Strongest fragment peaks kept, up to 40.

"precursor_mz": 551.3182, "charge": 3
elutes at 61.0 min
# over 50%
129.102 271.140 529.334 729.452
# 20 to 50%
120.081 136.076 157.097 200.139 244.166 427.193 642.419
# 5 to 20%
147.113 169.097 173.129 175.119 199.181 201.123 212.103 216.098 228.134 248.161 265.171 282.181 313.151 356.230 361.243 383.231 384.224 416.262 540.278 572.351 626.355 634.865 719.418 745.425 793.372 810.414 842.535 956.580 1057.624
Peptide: GVNLPNTNISLPALTK
Confidence in the match: high, 99%
Monoisotopic mass: 1650.9305 Da | Precursor mass error: +1.4 ppm | Intensity explained: 82% | Residues the ladder does not order: G1-V2, P5-N6, P12-A13
Annotated peaks: {"a2": 129.10, "y5": 529.33, "y7": 729.45, "b3": 271.14, "b2": 157.10, "internal NL-CO": 200.14, "y6": 642.42, "internal PNTN": 427.19, "y2": 248.16, "internal PN": 212.10, "internal IS-CO": 173.13, "y8": 842.54, "y1": 147.11, "internal PA": 169.10, "y3": 361.24, "y12^2": 634.87, "internal LPA": 282.18, "y5^2": 265.17, "internal PNTNI": 540.28, "internal NL": 228.13, "a4": 356.23, "internal PNT": 313.15, "internal IS": 201.12, "y12-NH3^2": 626.36, "internal PALT": 383.23, "b4": 384.22, "b8": 810.41, "internal NT": 216.10, "y10": 1057.62, "y9": 956.58}

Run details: Species: Maribacter sp. MAR_2009_72. Cells pelleted, bead-beating lysis, short SDS-PAGE run, in-gel trypsin digestion, C18 desalting; EASY-nLC 1200 with self-packed C18 column, 85 min gradient, Q Exactive HF data-dependent top 15 acquisition, label-free quantification. The sample: strain: MAR_2009_72 (DSM 29384); material: cells; medium: HaHa_100V with 0.3 g/L casamino acids; treatment: galactose; dose: 2 g/L; time: harvest at OD600 0.25. The enzyme used for digestion was trypsin. The mass spectrometer used was Q Exactive HF, with HCD as the fragmentation method.